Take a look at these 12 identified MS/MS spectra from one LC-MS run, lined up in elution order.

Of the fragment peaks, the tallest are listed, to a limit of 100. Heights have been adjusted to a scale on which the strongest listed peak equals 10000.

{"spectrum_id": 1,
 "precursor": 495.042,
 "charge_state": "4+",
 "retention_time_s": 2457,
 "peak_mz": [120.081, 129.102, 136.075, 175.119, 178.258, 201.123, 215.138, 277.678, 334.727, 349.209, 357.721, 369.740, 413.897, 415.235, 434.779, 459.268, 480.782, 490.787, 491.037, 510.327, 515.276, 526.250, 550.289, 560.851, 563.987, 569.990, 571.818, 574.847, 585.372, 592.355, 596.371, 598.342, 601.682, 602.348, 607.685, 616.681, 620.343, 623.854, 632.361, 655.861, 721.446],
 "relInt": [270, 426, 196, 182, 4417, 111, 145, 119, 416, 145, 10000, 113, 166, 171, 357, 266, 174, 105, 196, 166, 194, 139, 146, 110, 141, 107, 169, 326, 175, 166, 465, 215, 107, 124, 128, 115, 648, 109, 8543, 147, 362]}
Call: LRQRLAPLAEDVRGNLR
Match confidence: 0.99
Mods: none
Bonds covered: 12 of 16
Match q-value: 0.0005
Peak identities: 175.119: y1 | 277.678: b4++ | 349.209: y6-NH3++ | 357.721: y6++ | 369.740: b6++ | 413.897: y11+++ | 415.235: y7++ | 459.268: y4 | 490.787: prec-NH3++++ | 491.037: prec-NH3++++ 13C | 510.327: b9++ | 515.276: y9++ | 526.250: int. PLAED | 563.987: b15+++ | 569.990: y15+++ | 571.818: y10++ | 574.847: b10++ | 598.342: y5-NH3 | 601.682: b16+++ | 620.343: y11++ | 632.361: b11++ | 655.861: y12++ | 721.446: b6-NH3

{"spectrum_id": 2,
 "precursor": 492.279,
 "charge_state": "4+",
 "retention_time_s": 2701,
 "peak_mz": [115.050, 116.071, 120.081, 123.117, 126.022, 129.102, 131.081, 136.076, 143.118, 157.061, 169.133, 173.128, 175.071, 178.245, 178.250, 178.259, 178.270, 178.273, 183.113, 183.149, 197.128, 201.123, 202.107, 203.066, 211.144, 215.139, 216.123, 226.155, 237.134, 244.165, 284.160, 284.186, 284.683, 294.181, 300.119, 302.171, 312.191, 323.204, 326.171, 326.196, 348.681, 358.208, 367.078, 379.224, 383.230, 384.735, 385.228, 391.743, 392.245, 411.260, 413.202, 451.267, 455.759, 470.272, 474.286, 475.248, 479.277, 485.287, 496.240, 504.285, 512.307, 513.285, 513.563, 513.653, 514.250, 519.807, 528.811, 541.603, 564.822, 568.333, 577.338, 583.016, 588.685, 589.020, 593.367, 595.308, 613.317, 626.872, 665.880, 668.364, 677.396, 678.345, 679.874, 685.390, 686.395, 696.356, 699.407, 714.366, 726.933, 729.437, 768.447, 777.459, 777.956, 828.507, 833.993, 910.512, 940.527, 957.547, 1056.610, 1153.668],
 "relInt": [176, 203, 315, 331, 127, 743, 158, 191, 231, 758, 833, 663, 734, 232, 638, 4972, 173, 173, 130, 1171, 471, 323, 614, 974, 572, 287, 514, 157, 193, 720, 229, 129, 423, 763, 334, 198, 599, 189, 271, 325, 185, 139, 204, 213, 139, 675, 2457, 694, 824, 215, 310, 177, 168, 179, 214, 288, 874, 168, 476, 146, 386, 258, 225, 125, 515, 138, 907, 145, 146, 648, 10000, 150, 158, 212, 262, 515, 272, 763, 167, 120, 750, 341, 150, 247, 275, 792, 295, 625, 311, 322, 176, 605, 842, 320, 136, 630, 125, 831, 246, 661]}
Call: SDPITVTVPVEVSRKNPK
Match confidence: 0.99
Mods: none
Bonds covered: 13 of 17
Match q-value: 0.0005
Peak identities: 129.102: y1-H2O | 169.133: int. VP-CO | 173.128: int. TV-CO | 175.071: a2 | 183.113: int. TV-H2O | 183.149: int. PI-CO | 197.128: int. VP | 201.123: int. TV | 203.066: b2 | 211.144: int. PI | 215.139: int. IT | 226.155: y2-H2O | 244.165: y2 | 284.160: int. TVT-H2O | 294.181: int. PIT-H2O | 300.119: b3 | 302.171: int. TVT | 312.191: int. PIT | 326.171: int. DPI | 358.208: y3 | 385.228: y10+++ | 411.260: int. PITV | 413.202: b4 | 470.272: y8-H2O++ | 479.277: y8++ | 496.240: b5-H2O | 512.307: int. PITVT | 514.250: b5 | 519.807: y9-H2O++ | 528.811: y9++ | 568.333: y10-H2O++ | 577.338: y10++ | 588.685: y16+++ | 589.020: y16+++ 13C | 595.308: b6-H2O | 613.317: b6 | 626.872: y11++ | 677.396: y12++ | 696.356: b7-H2O | 714.366: b7 | 726.933: y13++ | 729.437: y6 | 768.447: y14-H2O++ | 777.459: y14++ | 777.956: y14++ 13C | 828.507: y7 | 833.993: y15++ | 940.527: y8-NH3 | 957.547: y8 | 1056.610: y9 | 1153.668: y10

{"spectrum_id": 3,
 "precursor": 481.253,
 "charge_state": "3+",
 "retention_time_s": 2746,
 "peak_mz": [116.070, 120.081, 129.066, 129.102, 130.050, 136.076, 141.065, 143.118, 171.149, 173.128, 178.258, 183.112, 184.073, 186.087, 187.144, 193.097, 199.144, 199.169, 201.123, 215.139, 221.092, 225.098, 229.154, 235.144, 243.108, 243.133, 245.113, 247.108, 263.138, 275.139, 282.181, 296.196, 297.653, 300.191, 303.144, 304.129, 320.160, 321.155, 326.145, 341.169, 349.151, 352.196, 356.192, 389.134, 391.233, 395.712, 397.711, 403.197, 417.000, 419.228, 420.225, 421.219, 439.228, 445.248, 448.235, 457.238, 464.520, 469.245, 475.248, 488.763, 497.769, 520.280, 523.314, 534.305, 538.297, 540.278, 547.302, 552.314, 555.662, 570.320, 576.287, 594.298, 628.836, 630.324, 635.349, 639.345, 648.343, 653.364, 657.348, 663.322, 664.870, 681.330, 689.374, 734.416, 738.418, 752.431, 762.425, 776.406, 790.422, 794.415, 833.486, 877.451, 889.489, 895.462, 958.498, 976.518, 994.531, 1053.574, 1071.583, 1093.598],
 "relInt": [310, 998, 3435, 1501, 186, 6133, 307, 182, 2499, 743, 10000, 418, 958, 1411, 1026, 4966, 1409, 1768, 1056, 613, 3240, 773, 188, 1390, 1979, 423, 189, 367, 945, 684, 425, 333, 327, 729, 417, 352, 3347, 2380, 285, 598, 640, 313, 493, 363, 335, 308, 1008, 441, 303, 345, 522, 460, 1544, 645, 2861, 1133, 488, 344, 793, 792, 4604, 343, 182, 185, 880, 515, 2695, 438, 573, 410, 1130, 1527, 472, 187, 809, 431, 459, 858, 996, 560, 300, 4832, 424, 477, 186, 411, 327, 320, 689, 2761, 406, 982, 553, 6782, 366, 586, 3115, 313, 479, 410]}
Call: GAGYVVTISHTIHS
Match confidence: 0.99
Mods: none
Bonds covered: 11 of 13
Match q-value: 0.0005
Peak identities: 129.066: b2 | 136.076: immonium Y | 171.149: int. VV-CO | 173.128: int. VT-CO | 183.112: int. VT-H2O | 186.087: b3 | 187.144: int. TI-CO | 193.097: int. GY-CO | 199.144: int. VV | 201.123: int. VT | 215.139: int. TI | 221.092: int. GY | 225.098: y2-H2O | 235.144: int. YV-CO | 243.108: y2 | 263.138: int. YV | 282.181: int. VVT-H2O | 297.653: y5++ | 300.191: int. VVT | 320.160: int. GYV | 321.155: a4 | 326.145: int. SHT | 341.169: y6++ | 349.151: b4 | 352.196: int. HTI | 356.192: y3 | 397.711: y7++ | 419.228: int. GYVV | 439.228: y4-H2O | 448.235: y8++ | 457.238: y4 | 475.248: prec-H2O+++ | 488.763: y9-H2O++ | 497.769: y9++ | 538.297: y10-H2O++ | 547.302: y10++ | 576.287: y5-H2O | 594.298: y5 | 628.836: y11++ | 630.324: b7-H2O | 657.348: y12++ | 663.322: y6-H2O | 681.330: y6 | 776.406: y7-H2O | 794.415: y7 | 877.451: y8-H2O | 895.462: y8 | 976.518: y9-H2O | 994.531: y9 | 1093.598: y10

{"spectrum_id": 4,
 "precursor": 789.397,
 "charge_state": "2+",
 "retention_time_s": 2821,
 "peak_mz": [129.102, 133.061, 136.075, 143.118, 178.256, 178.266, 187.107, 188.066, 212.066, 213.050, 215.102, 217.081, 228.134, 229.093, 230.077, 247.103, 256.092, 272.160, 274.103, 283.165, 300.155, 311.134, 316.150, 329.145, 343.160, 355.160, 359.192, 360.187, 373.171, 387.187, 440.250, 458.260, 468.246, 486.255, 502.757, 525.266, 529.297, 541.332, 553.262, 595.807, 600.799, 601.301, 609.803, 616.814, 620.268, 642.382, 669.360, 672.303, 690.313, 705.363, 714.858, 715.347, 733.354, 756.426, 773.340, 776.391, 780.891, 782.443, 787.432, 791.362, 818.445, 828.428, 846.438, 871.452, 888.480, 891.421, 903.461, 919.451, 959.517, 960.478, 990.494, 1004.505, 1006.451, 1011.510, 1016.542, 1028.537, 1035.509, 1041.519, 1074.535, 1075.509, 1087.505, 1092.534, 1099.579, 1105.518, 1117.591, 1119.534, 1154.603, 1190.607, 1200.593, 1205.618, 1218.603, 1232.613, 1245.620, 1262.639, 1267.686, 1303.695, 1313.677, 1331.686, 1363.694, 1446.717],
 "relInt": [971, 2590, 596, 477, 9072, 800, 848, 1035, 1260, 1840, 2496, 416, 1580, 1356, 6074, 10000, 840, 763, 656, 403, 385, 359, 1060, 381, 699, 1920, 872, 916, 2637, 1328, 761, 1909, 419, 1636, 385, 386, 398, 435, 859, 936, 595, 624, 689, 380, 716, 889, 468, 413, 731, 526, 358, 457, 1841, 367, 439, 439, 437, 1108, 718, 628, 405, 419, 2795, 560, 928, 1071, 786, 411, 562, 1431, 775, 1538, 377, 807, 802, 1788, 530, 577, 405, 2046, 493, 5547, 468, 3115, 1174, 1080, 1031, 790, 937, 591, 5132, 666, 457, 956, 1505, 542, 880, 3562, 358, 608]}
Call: VDTGIGM[Oxidation]TKADLINN
Match confidence: 0.99
Mods: oxidation on M7
Bonds covered: 13 of 14
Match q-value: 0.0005
Peak identities: 133.061: y1 | 187.107: a2 | 215.102: b2 | 217.081: int. DT | 228.134: int. IN | 229.093: y2-H2O | 230.077: y2-NH3 | 247.103: y2 | 256.092: int. DTG-H2O | 272.160: int. TGI | 274.103: int. DTG | 300.155: int. ADL | 316.150: b3 | 343.160: y3-NH3 | 355.160: b4-H2O | 360.187: y3 | 373.171: b4 | 387.187: int. DTGI | 458.260: a5 | 468.246: b5-H2O | 486.255: b5 | 525.266: b6-H2O | 553.262: b11++ | 600.799: b12-H2O++ | 601.301: b12-H2O++ 13C | 609.803: b12++ | 672.303: b7-H2O | 690.313: b7 | 714.858: b14-NH3++ | 787.432: y7 | 791.362: b8 | 871.452: y8-NH3 | 888.480: y8 | 919.451: b9 | 990.494: b10 | 1028.537: y10-CH4SO | 1035.509: y9 | 1041.519: b11-CH4SO | 1075.509: y10-NH3 | 1087.505: b11-H2O | 1092.534: y10 | 1105.518: b11 | 1154.603: b12-CH4SO | 1190.607: a12 | 1200.593: b12-H2O | 1205.618: y11 | 1218.603: b12 | 1245.620: y12-NH3 | 1262.639: y12 | 1267.686: b13-CH4SO | 1303.695: a13 | 1313.677: b13-H2O | 1331.686: b13 | 1363.694: y13

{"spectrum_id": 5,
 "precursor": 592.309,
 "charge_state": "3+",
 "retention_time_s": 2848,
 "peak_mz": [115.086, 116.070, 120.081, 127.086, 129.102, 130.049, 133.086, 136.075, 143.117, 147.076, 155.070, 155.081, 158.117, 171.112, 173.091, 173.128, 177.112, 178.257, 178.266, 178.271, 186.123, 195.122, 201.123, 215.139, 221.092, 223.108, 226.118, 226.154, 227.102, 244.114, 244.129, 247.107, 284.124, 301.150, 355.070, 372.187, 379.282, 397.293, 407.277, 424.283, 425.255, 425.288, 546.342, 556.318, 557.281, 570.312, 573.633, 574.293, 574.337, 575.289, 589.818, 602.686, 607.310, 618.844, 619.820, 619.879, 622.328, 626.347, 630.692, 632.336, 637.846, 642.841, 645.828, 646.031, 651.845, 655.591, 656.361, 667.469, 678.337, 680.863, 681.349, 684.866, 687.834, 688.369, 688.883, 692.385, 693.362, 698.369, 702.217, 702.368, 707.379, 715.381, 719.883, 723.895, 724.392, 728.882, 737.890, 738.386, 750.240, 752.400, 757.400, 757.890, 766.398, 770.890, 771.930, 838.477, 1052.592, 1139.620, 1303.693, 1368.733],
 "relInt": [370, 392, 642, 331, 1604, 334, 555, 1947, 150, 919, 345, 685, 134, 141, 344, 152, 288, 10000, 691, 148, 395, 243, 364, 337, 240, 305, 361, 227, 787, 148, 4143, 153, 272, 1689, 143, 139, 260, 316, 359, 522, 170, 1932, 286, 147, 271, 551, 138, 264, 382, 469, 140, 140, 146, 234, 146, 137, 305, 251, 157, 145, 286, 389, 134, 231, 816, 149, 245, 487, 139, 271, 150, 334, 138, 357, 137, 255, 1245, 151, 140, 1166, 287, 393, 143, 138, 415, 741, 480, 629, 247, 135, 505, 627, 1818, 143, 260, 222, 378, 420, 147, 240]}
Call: YGGKLRYTLSYTAGPQ
Match confidence: 0.99
Mods: none
Bonds covered: 8 of 15
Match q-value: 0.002
Peak identities: 130.049: y1-NH3 | 136.075: immonium Y | 147.076: y1 | 221.092: b2 | 226.118: y2-H2O | 227.102: y2-NH3 | 244.129: y2 | 284.124: y3-NH3 | 301.150: y3 | 372.187: y4 | 570.312: b10++ | 642.841: b11-H2O++ | 651.845: b11++ | 693.362: b12-H2O++ | 702.368: b12++ | 728.882: b13-H2O++ | 737.890: b13++ | 738.386: b13++ 13C | 757.890: b14-NH3++ | 766.398: b14++ | 1052.592: b9 | 1139.620: b10

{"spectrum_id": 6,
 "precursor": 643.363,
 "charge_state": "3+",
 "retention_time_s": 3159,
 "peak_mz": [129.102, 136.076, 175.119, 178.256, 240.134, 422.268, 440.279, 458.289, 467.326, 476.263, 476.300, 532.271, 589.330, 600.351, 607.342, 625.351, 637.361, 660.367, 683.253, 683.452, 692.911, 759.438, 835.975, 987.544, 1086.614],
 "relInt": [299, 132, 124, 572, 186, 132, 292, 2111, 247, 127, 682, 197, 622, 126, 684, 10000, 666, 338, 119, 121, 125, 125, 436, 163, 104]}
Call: EKGTQGKIVDLVKELDR
Match confidence: 0.90
Mods: none
Bonds covered: 9 of 16
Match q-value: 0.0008
Peak identities: 175.119: y1 | 240.134: b2-H2O | 532.271: y4 | 600.351: y10++ | 637.361: prec-H2O+++ | 660.367: y5 | 692.911: y12++ | 759.438: y6 | 835.975: y15++ | 987.544: y8 | 1086.614: y9

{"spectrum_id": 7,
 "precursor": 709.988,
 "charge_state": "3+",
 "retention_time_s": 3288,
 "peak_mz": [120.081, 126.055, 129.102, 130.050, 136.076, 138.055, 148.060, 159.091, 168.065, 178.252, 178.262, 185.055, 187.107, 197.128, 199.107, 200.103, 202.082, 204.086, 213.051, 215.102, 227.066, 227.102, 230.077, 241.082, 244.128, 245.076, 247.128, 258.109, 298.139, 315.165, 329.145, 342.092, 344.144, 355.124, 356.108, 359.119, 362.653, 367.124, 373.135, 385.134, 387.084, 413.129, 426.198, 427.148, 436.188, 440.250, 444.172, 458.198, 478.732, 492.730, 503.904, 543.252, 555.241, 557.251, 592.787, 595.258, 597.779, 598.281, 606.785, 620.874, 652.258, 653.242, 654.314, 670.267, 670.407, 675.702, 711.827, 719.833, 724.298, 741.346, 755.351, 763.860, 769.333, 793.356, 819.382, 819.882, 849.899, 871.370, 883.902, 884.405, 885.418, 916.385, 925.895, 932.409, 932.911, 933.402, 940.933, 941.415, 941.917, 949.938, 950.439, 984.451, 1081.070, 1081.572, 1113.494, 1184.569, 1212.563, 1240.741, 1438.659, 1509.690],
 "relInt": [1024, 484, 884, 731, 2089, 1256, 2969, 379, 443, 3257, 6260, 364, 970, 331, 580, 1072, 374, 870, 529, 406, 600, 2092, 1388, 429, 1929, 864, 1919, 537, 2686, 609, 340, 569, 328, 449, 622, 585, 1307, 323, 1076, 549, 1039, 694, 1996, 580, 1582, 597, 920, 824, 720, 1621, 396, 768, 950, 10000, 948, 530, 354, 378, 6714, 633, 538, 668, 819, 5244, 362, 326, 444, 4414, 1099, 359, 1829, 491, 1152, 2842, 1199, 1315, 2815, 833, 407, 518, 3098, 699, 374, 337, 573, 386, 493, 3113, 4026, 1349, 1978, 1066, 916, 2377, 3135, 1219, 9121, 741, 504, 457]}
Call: REGDHEFLEVPEAQEDVE
Match confidence: 0.99
Mods: none
Bonds covered: 13 of 17
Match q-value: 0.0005
Peak identities: 120.081: immonium F | 130.050: y1-H2O | 148.060: y1 | 187.107: int. DV-CO | 197.128: int. VP | 199.107: int. PE-CO | 200.103: int. AQ | 215.102: int. DV | 227.066: int. ED-H2O | 227.102: int. PE | 245.076: int. ED | 247.128: y2 | 258.109: int. QE | 298.139: int. PEA | 329.145: int. EAQ | 344.144: y3-H2O | 355.124: int. QED-H2O | 362.653: b6++ | 373.135: int. QED | 426.198: int. PEAQ | 436.188: b7++ | 444.172: int. AQED | 458.198: b4 | 492.730: b8++ | 555.241: int. PEAQE | 557.251: b9++ | 595.258: b5 | 597.779: b10-H2O++ | 598.281: b10-H2O++ 13C | 606.785: b10++ | 670.267: int. PEAQED | 719.833: b12++ | 724.298: b6 | 755.351: b13++ | 819.382: b14++ | 819.882: b14++ 13C | 871.370: b7 | 883.902: b15++ | 884.405: b15++ 13C | 916.385: y8 | 932.409: b16-H2O++ | 932.911: b16-H2O++ 13C | 941.415: b16++ | 941.917: b16++ 13C | 984.451: b8 | 1113.494: b9 | 1184.569: a10 | 1212.563: b10 | 1438.659: b12 | 1509.690: b13

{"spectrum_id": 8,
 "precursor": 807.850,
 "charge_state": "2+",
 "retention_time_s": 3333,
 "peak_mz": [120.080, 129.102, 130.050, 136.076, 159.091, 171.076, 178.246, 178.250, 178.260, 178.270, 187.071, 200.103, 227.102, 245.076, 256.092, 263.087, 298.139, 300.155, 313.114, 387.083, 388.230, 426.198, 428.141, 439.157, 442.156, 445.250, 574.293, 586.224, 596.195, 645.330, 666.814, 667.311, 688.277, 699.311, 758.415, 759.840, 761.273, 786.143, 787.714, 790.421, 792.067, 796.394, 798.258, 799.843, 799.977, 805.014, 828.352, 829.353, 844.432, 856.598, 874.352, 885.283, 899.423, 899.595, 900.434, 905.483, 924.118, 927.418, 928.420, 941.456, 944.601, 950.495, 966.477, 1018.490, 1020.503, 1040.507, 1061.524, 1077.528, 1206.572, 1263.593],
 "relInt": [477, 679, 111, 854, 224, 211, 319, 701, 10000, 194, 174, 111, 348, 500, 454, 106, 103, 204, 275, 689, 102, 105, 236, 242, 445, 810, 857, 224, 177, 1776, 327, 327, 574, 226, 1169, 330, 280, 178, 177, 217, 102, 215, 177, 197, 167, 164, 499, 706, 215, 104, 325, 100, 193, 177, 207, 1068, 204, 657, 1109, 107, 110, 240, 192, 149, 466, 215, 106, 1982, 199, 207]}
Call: GDHEFLEVPEAQED
Match confidence: 0.90
Mods: none
Bonds covered: 6 of 13
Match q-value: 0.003
Peak identities: 120.080: immonium F | 245.076: y2-H2O | 263.087: y2 | 439.157: b4 | 586.224: b5 | 688.277: y6 | 699.311: b6 | 828.352: b7 | 899.423: a8 | 900.434: a8 13C | 927.418: b8

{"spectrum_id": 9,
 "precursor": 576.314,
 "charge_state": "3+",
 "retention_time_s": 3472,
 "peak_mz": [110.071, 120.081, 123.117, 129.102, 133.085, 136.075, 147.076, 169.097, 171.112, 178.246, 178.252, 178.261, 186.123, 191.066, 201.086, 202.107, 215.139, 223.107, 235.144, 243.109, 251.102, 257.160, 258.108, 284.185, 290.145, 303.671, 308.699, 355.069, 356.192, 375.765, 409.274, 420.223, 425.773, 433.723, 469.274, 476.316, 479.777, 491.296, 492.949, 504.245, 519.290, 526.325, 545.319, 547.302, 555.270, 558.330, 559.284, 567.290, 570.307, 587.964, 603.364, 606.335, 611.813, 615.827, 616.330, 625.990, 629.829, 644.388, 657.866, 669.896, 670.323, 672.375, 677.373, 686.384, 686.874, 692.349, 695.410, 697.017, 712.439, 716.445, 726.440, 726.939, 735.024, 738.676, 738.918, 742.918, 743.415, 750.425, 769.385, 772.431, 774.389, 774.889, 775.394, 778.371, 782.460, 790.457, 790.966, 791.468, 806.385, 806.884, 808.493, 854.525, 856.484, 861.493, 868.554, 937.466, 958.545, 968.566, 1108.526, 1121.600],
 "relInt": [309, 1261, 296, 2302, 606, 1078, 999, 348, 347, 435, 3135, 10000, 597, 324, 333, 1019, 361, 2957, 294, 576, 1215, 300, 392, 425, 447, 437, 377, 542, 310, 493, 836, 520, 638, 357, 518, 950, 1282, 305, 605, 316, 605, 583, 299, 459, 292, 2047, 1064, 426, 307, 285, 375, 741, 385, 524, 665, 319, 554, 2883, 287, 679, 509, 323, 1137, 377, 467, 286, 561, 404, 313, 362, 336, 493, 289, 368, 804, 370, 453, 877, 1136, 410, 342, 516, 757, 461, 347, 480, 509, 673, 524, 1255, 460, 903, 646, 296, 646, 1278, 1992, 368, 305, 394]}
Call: SYAGKYVPAIAHLIHS
Match confidence: 0.99
Mods: none
Bonds covered: 11 of 15
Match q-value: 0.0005
Peak identities: 110.071: immonium H | 136.075: immonium Y | 223.107: a2 | 235.144: y4++ | 243.109: y2 | 251.102: b2 | 257.160: int. AGK | 303.671: y5++ | 356.192: y3 | 420.223: int. YAGK | 433.723: b8++ | 469.274: y4 | 479.777: y9++ | 492.949: y14+++ | 547.302: y15+++ | 570.307: prec-H2O+++ | 603.364: int. PAIAHL | 606.335: y5 | 629.829: b12++ | 670.323: b6 | 677.373: y6 | 738.918: y14++ | 742.918: b14++ | 743.415: b14++ 13C | 769.385: b7 | 790.457: y7 | 861.493: y8 | 958.545: y9 | 1121.600: b11

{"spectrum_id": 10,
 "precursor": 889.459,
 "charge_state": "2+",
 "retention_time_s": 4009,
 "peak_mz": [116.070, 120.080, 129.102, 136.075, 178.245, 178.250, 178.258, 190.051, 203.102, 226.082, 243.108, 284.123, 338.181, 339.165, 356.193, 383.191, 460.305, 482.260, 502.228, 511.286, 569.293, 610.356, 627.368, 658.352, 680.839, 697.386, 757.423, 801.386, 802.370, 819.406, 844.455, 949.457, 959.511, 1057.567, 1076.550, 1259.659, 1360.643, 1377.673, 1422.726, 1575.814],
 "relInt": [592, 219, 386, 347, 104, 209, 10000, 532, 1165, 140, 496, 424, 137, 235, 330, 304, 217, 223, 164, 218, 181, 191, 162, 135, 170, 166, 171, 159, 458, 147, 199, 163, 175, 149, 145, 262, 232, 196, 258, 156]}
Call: QNLYSNVFKPADVVSP
Match confidence: 0.90
Mods: none
Bonds covered: 7 of 15
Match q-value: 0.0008
Peak identities: 116.070: y1 | 120.080: immonium F | 136.075: immonium Y | 203.102: y2 | 226.082: b2-NH3 | 243.108: b2 | 284.123: int. PAD | 338.181: b3-H2O | 339.165: b3-NH3 | 356.193: b3 | 383.191: int. PADV | 482.260: int. PADVV | 502.228: b4-NH3 | 569.293: y6-H2O | 801.386: b7-H2O | 802.370: b7-NH3 | 959.511: y9 | 1076.550: b9-H2O | 1259.659: y12 | 1360.643: b12-NH3 | 1377.673: b12 | 1422.726: y13 | 1575.814: b14

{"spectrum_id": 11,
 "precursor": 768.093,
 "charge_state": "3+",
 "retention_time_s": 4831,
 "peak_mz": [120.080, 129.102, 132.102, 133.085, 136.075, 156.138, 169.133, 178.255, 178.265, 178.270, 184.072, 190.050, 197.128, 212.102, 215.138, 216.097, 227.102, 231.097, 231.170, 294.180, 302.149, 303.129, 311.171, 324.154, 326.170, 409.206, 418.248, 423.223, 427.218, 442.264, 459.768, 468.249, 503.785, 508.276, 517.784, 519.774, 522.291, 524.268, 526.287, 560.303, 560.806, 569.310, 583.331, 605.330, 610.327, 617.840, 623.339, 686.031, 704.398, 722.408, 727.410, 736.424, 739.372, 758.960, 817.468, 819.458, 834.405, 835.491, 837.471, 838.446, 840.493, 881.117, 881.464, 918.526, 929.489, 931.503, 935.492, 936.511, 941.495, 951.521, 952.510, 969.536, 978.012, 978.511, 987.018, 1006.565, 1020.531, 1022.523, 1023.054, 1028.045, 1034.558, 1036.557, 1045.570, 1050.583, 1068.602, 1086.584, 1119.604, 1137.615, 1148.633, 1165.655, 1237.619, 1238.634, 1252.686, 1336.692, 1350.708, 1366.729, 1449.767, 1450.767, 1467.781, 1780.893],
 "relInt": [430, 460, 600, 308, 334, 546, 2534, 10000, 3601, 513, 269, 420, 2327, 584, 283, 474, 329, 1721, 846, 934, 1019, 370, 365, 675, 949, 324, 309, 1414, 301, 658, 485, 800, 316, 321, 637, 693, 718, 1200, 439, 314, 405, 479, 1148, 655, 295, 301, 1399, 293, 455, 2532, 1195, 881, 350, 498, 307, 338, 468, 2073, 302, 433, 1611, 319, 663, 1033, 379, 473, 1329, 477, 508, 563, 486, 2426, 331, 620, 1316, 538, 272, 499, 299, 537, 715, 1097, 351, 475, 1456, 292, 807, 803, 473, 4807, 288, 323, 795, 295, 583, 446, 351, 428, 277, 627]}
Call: VPPEVTVLTNSPVELREPNVL
Match confidence: 0.99
Mods: none
Bonds covered: 17 of 20
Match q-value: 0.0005
Peak identities: 132.102: y1 | 169.133: a2 | 197.128: b2 | 212.102: int. PN | 215.138: int. LT | 216.097: int. TN | 227.102: int. PE | 231.170: y2 | 294.180: b3 | 303.129: int. TNS | 311.171: int. PNV | 324.154: int. PPE | 326.170: int. PEV | 423.223: b4 | 427.218: int. PEVT | 442.264: y4 | 522.291: b5 | 524.268: int. PPEVT | 526.287: y9-NH3++ | 583.331: y10++ | 605.330: b6-H2O | 617.840: y11-H2O++ | 623.339: b6 | 704.398: b7-H2O | 722.408: b7 | 727.410: y6 | 835.491: b8 | 840.493: y7 | 918.526: b9-H2O | 951.521: y8-H2O | 952.510: y8-NH3 | 969.536: y8 | 1028.045: b19-NH3++ | 1036.557: b19++ | 1050.583: b10 | 1068.602: y9 | 1119.604: b11-H2O | 1137.615: b11 | 1148.633: y10-NH3 | 1165.655: y10 | 1252.686: y11 | 1366.729: y12 | 1449.767: y13-H2O | 1450.767: y13-H2O 13C | 1467.781: y13

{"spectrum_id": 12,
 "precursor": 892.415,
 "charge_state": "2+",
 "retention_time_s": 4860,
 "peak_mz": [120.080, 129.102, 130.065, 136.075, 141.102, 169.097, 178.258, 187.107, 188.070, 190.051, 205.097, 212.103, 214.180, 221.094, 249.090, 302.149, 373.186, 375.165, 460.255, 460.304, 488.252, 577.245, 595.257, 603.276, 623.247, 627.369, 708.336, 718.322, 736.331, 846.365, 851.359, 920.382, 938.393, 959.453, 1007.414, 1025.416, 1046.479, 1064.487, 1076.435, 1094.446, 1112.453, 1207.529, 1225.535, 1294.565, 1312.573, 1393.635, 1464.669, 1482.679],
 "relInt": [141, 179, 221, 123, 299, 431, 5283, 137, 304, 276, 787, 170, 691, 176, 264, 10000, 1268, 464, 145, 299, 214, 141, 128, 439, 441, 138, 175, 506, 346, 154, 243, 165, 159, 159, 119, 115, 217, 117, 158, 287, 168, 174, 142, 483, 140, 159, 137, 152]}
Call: M[Oxidation]TPNYIDSSSLSVAPW
Match confidence: 0.99
Mods: oxidation on M1
Bonds covered: 12 of 15
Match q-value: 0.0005
Peak identities: 136.075: immonium Y | 141.102: int. AP-CO | 169.097: int. AP | 187.107: int. SV | 205.097: y1 | 212.103: int. PN | 221.094: a2 | 249.090: b2 | 302.149: y2 | 373.186: y3 | 375.165: int. PNY | 488.252: int. PNYI | 603.276: int. PNYID | 623.247: b5 | 708.336: a6 | 718.322: b6-H2O | 736.331: b6 | 851.359: b7 | 920.382: b8-H2O | 938.393: b8 | 1007.414: b9-H2O | 1025.416: b9 | 1094.446: b10-H2O | 1112.453: b10 | 1207.529: b11-H2O | 1225.535: b11 | 1294.565: b12-H2O | 1312.573: b12 | 1393.635: b13-H2O | 1464.669: b14-H2O | 1482.679: b14

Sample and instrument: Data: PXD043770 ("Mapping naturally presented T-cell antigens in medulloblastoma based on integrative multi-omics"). Organism(s): Homo sapiens. Experimental condition: material: brain tumor tissue; clinical group: medulloblastoma; extract: HLA class II immunoprecipitation (Tü39 and L243). These peptides were analyzed without prior protease digestion. Note that the data were acquired on Orbitrap Fusion Lumos with HCD fragmentation.